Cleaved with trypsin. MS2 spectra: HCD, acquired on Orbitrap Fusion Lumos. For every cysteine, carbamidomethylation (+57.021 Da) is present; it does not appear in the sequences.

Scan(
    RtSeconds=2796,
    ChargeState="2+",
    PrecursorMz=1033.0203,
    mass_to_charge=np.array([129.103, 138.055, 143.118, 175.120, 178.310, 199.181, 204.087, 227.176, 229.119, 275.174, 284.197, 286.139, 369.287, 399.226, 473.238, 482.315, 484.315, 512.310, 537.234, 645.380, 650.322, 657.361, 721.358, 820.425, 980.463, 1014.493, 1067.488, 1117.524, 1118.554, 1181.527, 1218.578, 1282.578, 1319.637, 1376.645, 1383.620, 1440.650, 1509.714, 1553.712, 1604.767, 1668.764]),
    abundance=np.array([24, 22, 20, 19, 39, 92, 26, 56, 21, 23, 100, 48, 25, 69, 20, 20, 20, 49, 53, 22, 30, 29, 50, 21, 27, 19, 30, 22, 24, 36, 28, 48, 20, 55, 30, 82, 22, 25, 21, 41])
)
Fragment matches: nothing assigned
What it could be: not identified